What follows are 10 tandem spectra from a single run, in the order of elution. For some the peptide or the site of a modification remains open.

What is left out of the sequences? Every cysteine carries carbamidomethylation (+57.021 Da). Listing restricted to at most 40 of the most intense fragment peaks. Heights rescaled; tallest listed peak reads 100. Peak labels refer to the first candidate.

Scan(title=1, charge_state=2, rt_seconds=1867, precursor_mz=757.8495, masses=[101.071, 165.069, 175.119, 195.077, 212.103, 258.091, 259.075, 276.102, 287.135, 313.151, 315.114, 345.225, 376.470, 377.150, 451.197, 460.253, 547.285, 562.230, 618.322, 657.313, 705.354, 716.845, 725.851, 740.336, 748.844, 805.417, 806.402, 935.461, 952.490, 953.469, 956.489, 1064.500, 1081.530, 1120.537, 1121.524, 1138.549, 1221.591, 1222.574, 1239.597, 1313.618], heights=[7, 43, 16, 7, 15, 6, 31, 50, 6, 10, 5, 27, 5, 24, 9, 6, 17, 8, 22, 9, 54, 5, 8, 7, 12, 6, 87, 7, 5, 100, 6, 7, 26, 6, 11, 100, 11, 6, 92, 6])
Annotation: none made
Proposed sequence: none found

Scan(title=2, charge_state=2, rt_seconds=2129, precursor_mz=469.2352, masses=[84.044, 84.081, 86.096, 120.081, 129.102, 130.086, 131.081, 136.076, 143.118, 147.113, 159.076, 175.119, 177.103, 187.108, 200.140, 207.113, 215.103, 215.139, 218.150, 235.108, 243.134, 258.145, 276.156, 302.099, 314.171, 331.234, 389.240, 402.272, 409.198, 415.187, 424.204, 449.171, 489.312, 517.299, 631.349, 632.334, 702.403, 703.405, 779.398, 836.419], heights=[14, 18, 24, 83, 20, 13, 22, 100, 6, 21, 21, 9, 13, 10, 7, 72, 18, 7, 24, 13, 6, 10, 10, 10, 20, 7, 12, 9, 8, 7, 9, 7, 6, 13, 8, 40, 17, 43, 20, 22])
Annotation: y1 at 147.113, y2 at 276.156, y6 at 779.398, y7 at 836.419, b2 at 159.076, y1-18 at 129.102, y1-17 at 130.086, y2-18 at 258.145, a2 at 131.081, immonium E-18 at 84.044, immonium K-17 at 84.081, immonium L/I at 86.096, immonium F at 120.081
Proposed sequence: TGDQIFEK (65%); AFSGGELEK (15%)
More than one sequence is compatible with the scan.

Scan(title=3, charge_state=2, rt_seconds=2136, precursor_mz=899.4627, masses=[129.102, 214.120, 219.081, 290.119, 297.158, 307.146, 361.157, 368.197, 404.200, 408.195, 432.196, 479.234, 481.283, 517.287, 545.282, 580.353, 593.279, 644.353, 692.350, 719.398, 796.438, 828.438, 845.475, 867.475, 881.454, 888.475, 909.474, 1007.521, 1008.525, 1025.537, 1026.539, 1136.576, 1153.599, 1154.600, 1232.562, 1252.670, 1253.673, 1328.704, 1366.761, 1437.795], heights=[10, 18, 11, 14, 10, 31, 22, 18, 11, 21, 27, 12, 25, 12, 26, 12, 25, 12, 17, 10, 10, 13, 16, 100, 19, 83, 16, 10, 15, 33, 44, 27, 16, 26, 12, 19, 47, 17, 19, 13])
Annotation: none made
Proposed sequence: none found

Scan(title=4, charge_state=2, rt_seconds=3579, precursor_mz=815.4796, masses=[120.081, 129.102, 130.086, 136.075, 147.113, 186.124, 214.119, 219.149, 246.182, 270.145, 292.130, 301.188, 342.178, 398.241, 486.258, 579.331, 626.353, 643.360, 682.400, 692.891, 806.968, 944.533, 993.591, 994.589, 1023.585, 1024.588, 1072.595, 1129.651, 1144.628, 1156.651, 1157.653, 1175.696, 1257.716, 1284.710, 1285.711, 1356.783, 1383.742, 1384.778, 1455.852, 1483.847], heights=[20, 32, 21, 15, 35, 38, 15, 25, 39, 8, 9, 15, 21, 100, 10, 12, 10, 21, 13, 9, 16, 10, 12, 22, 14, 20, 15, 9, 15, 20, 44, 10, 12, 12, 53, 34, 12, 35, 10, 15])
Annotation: none made
Proposed sequence: not identified

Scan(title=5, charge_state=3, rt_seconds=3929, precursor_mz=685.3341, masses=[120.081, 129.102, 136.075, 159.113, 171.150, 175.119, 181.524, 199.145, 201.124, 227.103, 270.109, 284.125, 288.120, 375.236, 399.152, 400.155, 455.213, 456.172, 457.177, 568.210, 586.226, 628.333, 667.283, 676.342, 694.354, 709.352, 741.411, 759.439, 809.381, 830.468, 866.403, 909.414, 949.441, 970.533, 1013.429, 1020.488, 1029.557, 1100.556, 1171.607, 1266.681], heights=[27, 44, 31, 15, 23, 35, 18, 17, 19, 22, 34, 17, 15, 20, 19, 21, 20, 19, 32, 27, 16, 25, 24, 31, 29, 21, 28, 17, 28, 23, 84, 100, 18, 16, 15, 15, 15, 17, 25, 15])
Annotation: none made
Proposed sequence: unidentified

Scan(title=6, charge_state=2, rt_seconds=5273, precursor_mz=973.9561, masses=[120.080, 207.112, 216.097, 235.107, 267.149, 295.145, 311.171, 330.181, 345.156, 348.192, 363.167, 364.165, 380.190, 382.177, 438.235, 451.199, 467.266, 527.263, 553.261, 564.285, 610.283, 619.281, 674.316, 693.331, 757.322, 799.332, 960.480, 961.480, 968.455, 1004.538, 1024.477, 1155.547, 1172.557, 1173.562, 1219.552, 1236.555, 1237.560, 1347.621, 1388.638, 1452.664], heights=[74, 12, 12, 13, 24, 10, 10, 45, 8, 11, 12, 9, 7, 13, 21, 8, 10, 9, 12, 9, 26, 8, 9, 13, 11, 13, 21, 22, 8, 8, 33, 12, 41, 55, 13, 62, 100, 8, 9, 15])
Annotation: none made
Proposed sequence: none found

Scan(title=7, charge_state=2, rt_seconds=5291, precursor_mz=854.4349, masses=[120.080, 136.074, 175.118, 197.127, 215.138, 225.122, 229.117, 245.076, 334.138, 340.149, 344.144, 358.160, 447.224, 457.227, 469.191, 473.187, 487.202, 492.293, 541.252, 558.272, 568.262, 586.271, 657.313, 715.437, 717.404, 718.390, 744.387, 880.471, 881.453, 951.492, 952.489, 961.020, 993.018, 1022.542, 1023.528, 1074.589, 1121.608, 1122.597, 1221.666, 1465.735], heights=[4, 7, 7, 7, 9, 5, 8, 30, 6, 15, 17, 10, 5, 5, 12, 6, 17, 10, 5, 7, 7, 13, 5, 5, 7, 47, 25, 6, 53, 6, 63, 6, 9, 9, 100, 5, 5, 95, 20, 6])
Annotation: none made
Proposed sequence: no confident match
A peptide near this m/z would explain some peaks: ELDEVVAAYPQAFVR, charge 2, m/z 853.94; its peaks: y1 at 175.118, b3 at 358.160, b4 at 487.202, y4 at 492.293, b5 at 586.271, y6 at 717.404, y7 at 880.471, y9 at 1022.542, y10 at 1121.608

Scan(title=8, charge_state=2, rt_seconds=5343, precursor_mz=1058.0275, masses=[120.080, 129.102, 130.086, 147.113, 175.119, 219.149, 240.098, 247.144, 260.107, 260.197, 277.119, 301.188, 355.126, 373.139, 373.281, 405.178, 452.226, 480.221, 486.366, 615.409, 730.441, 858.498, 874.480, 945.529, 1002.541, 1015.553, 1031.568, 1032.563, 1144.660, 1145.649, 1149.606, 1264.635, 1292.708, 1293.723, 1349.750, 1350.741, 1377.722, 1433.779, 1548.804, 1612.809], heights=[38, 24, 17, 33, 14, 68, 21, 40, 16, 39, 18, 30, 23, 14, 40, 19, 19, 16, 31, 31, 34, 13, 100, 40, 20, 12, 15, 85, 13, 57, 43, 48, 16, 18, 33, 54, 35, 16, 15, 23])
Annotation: none made
Proposed sequence: no confident match
A peptide near this m/z would explain some peaks: VFEQDM[Oxidation]GFLSSQNEILLK, charge 2, m/z 1057.53; its peaks: y1 at 147.113, b2 at 247.144, y2 at 260.197, y3 at 373.281, y4 at 486.366, y5 at 615.409, y9 at 1031.568, y10 at 1144.660

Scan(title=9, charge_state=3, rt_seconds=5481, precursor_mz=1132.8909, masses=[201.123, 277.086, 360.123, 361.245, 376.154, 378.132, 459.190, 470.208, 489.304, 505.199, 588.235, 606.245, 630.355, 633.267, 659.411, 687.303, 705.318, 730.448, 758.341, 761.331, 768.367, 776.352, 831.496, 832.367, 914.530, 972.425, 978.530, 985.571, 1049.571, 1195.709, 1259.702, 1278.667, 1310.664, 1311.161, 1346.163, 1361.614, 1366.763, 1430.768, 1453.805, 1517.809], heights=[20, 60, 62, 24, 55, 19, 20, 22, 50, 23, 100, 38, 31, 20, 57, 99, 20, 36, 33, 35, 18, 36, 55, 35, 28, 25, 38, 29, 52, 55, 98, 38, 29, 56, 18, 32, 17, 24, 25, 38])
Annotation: none made
Proposed sequence: no reliable match

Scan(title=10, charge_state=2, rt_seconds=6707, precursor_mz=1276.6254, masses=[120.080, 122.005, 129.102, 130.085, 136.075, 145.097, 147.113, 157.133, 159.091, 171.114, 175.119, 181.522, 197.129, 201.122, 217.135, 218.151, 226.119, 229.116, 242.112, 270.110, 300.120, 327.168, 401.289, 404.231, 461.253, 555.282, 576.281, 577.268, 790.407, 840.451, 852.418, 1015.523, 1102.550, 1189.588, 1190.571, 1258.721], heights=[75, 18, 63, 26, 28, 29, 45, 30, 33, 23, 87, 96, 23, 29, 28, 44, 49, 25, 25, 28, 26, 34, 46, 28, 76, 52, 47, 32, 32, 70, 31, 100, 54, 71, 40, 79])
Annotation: y1 at 147.113, y2 at 218.151, y3 at 404.231, y4 at 461.253, y5 at 576.281, y7 at 790.407, y9 at 1015.523, y10 at 1102.550, y11 at 1189.588, y21^2 at 1190.571, y1-18 at 129.102, y1-17 at 130.085, y2-17 at 201.122, a2 at 145.097, int(PQ) at 226.119, int(PQT) at 327.168, int(PQTLD) at 555.282, immonium F at 120.080, immonium W at 159.091
Proposed sequence: TAIDSSFWDLNISSPQTLDGWAK (90%)
Modifications: none
Bond coverage: 10 of 22
Order taken from the database: T1-A2, I3-I12, P15-Q16, T17-L18

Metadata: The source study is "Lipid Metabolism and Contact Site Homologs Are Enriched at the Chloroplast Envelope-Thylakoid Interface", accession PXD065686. Sample organism: Lathyrus oleraceus. The study asks how lipids move from the chloroplast envelope to the thylakoid membrane, testing for direct membrane contacts. Pea chloroplast membranes were split into inner envelope and thylakoid fractions and then separated on continuous sucrose gradients. Serial gradient fractions were profiled by proteomics to find proteins enriched in an intermediate-density membrane population. Sample details: material: chloroplast membrane fraction; extract: sucrose gradient membrane fraction, in-gel tryptic digest. Proteins were digested with trypsin. The instrument was Orbitrap Eclipse.